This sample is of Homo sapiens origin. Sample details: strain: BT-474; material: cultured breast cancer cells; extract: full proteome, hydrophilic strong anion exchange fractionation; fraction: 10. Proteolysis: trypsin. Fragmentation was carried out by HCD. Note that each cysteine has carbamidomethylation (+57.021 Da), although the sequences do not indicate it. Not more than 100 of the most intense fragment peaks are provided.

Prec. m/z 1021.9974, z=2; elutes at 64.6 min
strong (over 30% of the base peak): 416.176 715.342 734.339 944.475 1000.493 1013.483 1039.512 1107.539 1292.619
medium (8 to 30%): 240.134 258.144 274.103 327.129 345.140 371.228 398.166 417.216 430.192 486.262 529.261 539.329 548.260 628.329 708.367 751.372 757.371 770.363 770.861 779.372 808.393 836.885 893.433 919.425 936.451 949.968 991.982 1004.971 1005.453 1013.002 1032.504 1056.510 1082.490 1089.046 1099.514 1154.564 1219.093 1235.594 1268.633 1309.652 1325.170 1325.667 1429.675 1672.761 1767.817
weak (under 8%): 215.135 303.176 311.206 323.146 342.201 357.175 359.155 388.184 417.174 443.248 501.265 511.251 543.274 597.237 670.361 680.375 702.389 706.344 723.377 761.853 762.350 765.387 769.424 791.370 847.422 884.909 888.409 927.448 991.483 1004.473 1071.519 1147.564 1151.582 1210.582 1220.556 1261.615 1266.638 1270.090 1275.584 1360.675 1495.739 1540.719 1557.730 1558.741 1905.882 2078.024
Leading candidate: (+43.01)-TLLDQHGQYPIWMNQR (0.99)
Modifications: carbamylation on the N-terminus | Precursor error: +0.5 ppm | Bonds covered: 14 of 15 | Protein match: Protein LLP homolog (LLPH, Q9BRT6) | Protein's organism: Homo sapiens | Precursor neutral mass: 2041.980 Da | Order not fixed by the main ion series: Q15-R16
Peak identities: b2-H2O at 240.134; b2 at 258.144; y2 at 303.176; internal-QHG at 323.146; internal-LLD at 342.201; internal-LDQ at 357.175; b3 at 371.228; y3 at 417.216; y4 at 548.260; y11^2 at 715.342; a6 at 723.377; y5 at 734.339; b6 at 751.372; internal-PIWMNQ at 770.363; y12-NH3^2 at 770.861; y12^2 at 779.372; b7-NH3 at 791.370; b7 at 808.393; y13^2 at 836.885; y6 at 847.422; y14-NH3^2 at 884.909; y14^2 at 893.433; b8-NH3 at 919.425; y7-NH3 at 927.448; b8 at 936.451; y7 at 944.475; y15^2 at 949.968; prec-NH3^2 at 1013.483; a9 at 1071.519; b9-NH3 at 1082.490; b9 at 1099.514; y8 at 1107.539; y9 at 1235.594; y10-NH3 at 1275.584; y10 at 1292.619; b11 at 1309.652; y11 at 1429.675; b12 at 1495.739; y12-NH3 at 1540.719; y12 at 1557.730; y12 13C at 1558.741; y13 at 1672.761